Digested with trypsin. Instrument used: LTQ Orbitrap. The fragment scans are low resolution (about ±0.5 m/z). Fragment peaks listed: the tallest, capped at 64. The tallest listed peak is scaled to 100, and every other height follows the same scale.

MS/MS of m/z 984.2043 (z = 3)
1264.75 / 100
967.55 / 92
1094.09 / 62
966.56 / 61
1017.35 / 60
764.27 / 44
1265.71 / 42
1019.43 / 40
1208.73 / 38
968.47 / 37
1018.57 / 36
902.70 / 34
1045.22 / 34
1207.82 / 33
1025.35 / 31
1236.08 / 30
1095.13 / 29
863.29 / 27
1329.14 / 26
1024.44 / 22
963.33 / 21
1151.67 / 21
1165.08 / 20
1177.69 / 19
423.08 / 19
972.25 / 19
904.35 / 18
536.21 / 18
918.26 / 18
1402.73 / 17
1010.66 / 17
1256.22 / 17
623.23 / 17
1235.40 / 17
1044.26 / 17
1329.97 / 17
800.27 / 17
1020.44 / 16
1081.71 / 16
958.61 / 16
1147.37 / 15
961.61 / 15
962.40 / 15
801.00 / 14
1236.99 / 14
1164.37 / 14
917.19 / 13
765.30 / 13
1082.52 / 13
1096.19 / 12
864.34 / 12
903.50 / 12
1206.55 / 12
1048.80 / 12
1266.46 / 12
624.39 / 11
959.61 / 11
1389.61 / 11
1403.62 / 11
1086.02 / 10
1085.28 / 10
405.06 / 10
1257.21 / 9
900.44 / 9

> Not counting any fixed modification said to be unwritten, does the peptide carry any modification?
Yes. What should be reported: oxidation on M27.

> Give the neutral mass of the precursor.
(m/z − 1.00728) × 3 = 2949.591 Da.

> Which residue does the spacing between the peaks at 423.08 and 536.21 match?
Spacing 113.13 -> leucine or isoleucine (L/I), residue mass 113.08.

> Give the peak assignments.
y3: 423.08
y4: 536.21
y6: 764.27
y7: 863.29
y9: 1019.43
y10: 1147.37
y18++: 967.55
y22++: 1164.37
b6: 623.23
b16++: 800.27
b18++: 902.70
b19++: 966.56
b22++: 1094.09
b23++: 1151.67
b24++: 1207.82
b25++: 1264.75
b26++: 1329.14
b27++: 1402.73
y3-H2O: 405.06
b9-H2O: 900.44
y19++ or b10: 1017.35
y6 iso1: 765.30
y7 iso1: 864.34
y9 iso1: 1020.44

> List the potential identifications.
LKANPVPVVVPIGAEDGFQGVVDLLEM[Oxidation]K
Confidence: 0.99

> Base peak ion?
Ion: b25++. m/z: 1264.75. Corresponds to the first 25 residues (LKANPVPVVVPIGAEDGFQGVVDLL), charge 2+.

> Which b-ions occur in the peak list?
b6, b16, b18, b19, b22, b23, b24, b25, b26 and b27.

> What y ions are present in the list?
y3, y4, y6, y7, y9, y10, y18 and y22.